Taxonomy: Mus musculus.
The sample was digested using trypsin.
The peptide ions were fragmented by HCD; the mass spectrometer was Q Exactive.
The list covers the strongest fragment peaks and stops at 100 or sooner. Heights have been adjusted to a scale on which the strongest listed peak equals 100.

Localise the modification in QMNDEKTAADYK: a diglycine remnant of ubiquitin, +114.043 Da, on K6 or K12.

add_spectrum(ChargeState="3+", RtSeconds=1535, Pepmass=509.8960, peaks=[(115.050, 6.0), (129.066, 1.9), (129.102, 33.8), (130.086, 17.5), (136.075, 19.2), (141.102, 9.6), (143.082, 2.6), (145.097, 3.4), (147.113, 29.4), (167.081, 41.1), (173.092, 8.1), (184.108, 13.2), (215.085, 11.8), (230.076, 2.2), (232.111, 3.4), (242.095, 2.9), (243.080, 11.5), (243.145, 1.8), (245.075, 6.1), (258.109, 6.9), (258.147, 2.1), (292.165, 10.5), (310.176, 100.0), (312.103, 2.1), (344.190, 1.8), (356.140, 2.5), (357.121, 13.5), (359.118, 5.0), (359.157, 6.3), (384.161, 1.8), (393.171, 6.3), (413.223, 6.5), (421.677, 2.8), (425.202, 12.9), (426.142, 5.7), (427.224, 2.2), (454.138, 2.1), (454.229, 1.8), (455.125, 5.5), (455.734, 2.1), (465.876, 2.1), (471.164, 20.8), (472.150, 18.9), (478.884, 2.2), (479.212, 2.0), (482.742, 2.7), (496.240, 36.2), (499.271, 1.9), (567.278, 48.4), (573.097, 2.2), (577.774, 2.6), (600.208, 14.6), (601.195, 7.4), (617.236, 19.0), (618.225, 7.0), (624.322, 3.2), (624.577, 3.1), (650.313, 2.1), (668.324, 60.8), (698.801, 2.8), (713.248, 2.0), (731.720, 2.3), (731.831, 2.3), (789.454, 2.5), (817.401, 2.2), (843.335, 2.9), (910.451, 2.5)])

Compatible with y2 at 310.176, y5 at 567.278 and y6 at 668.324: K6. Not compatible: K12. The site of modification is K6; the peptide is QMNDEK[GG]TAADYK.

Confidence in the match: confident
Fragment annotation: 310.176 = y2 | 668.324 = y6 | 567.278 = y5 | 496.240 = y4 | 129.102 = y1-H2O | 147.113 = y1 | 471.164 = b4-H2O | 136.075 = immonium Y | 472.150 = b4-NH3 | 130.086 = y1-NH3 | 600.208 = b5-H2O | 357.121 = b3-NH3 | 425.202 = y3 | 243.080 = b2-NH3 | 292.165 = y2-H2O | 173.092 = internal TA | 601.195 = b5-NH3 | 618.225 = b5 | 258.109 = internal AAD | 359.157 = internal TAAD | 245.075 = internal DE | 359.118 = internal NDE | 145.097 = internal TA-CO | 232.111 = a2 | 242.095 = b2-H2O | 843.335 = b6-NH3 | 421.677 = b6-H2O 2+ | 143.082 = internal AA | 577.774 = y9 2+ | 356.140 = b3-H2O | 230.076 = internal ND | 455.734 = y7 2+ | 650.313 = y6-H2O | 479.212 = y4-NH3 | 344.190 = internal K[GG]T